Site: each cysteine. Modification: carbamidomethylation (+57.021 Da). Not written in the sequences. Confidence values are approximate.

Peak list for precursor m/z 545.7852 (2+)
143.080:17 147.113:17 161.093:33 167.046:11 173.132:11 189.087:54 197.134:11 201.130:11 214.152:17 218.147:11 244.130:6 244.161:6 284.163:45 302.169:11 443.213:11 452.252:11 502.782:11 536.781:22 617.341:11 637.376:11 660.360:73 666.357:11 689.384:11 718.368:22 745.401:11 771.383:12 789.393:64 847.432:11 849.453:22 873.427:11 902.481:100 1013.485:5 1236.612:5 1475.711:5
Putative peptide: STLEDDVLAK - near certain, 99%
Modifications: none
Theoretical neutral mass: 1089.5554 Da
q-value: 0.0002
Observed mass: 1089.556 Da
Residues whose order the peaks leave open: S1-T2, D5-L8
Fragment assignments: 147.113 y1, 218.147 y2, 660.360 y6, 789.393 y7, 902.481 y8, 189.087 b2, 302.169 b3, 873.427 b8, 771.383 y7-H2O, 284.163 b3-H2O, 161.093 a2, 536.781 parent-H2O++, 443.213 internal DDVL

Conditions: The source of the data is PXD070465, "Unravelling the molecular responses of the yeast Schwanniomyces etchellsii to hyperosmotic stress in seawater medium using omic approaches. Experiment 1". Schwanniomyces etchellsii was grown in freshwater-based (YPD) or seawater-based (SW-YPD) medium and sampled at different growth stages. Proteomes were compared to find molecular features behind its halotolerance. Recorded for this sample: organism: Schwanniomyces etchellsii; strain: CECT 11406; material: yeast cells. The proteins had been digested by trypsin. Tandem mass spectra were obtained on TripleTOF 6600+.